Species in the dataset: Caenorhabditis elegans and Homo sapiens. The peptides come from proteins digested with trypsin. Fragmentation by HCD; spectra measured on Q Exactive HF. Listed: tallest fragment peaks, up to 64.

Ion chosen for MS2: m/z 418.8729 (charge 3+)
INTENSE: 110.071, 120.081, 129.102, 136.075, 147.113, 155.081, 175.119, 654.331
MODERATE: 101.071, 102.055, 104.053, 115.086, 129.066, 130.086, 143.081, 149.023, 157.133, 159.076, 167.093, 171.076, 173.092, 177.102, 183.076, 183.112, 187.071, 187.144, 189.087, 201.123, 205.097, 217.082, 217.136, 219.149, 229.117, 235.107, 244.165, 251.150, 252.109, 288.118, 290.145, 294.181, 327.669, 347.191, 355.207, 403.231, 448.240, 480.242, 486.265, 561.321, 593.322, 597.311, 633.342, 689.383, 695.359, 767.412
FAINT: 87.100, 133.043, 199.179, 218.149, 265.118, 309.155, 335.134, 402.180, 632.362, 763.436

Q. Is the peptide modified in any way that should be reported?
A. Yes, record carbamidomethylation on H8.

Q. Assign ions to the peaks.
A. y1 +R at 175.12, y2 +D at 290.15, y3 +L at 403.23, y4 +H[+57.0215] at 597.31, y5 +G at 654.33, y5^2 at 327.67, y6 +I at 767.41, b2-18 at 183.08, a1 at 102.06, a2 at 173.09, ATD internal at 288.12, Imm-H at 110.07

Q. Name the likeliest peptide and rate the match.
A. EATDAIGH[+57.0215]LDR
ID confidence: probable, 90%

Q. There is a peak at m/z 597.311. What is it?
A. The ion at m/z 597.311 is y4, corresponding to the last 4 residues (HLDR), charge 1+.

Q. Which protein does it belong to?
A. Interleukin enhancer-binding factor 3 (ILF3, Q12906, Homo sapiens), residues 298 to 308.

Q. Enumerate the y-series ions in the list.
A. y1, y2, y3, y4, y5 and y6.

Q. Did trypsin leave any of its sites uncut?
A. Count: 0.